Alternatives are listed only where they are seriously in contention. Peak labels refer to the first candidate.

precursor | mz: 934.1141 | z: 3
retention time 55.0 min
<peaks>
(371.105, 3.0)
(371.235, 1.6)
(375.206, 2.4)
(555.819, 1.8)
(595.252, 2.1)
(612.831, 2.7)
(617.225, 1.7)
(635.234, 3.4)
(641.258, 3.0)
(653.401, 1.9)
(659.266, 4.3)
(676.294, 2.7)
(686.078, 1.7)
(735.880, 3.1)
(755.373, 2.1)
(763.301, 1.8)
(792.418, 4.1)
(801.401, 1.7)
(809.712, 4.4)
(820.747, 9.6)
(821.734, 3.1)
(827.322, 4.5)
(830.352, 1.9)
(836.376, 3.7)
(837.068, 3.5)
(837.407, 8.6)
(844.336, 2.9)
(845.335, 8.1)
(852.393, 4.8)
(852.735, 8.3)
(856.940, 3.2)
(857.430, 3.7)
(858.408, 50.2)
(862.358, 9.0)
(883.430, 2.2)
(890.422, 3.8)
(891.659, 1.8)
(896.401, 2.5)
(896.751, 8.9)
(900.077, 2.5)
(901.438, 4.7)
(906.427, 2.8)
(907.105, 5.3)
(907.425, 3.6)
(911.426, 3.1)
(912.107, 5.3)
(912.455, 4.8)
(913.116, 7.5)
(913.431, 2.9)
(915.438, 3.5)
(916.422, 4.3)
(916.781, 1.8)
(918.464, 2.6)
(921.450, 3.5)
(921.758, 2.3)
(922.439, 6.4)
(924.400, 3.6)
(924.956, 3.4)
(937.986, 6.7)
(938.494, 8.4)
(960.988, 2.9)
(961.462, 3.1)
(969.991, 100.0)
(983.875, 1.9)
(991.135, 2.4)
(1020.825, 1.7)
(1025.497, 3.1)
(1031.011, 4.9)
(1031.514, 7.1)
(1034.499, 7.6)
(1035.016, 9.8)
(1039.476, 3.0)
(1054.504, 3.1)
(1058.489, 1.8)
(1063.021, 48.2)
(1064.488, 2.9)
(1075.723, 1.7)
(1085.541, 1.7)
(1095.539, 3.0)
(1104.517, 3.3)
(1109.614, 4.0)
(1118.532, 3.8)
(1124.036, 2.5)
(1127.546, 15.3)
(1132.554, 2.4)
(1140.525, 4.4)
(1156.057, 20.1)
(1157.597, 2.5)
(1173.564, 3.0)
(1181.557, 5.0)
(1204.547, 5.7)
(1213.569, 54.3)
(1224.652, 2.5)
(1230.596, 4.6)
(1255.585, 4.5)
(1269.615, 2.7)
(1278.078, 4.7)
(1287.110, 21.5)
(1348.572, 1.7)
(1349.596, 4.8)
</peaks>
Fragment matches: b3+ 375.206, y10++ 612.831, y6+ 653.401, b6-NH3+ 659.266, b6+ 676.294, y12++ 735.880, y13++ 792.418, b8-H2O+ 844.336, b8-NH3+ 845.335, y14++ 856.940, y22+++ 858.408, b8+ 862.358, y15-H2O++ 912.455, y15++ 921.450, y16-CH4SO++ 937.986, y16-CH4SO++ 13C 938.494, y16-H2O++ 960.988, y16-NH3++ 961.462, y16++ 969.991, y17-H2O++ 1025.497, y17++ 1034.499, y18-NH3++ 1054.504, y18++ 1063.021, y19-CH4SO++ 1095.539, y9+ 1109.614, y19-H2O++ 1118.532, y19++ 1127.546, y20++ 1156.057, y21-H2O++ 1204.547, y21++ 1213.569, y10+ 1224.652, y22-H2O++ 1278.078, y22++ 1287.110
First choice: LNFN[Deamidated]GEGEPEELM[Oxidation]VDNWRPAQPLK [secure, 99%]
Modifications: deamidation on N4 and oxidation on M13 | Elemental formula: C123H186N32O41S | Theoretical neutral mass: 2799.3174 Da | Share of listed intensity explained: 63% | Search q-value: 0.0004 | Protein match: Carbonic anhydrase 2 (CA2, P00918) | Position in protein: 228-251 | Organism: Homo sapiens | Measured neutral mass: 2799.320 Da

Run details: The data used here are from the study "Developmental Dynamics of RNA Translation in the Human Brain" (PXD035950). Material from Homo sapiens was analysed. Sample details: material: cerebral cortex; time: adult. The digestion used trypsin. For these measurements the instrument was LTQ Orbitrap Velos and fragmentation was done by CID.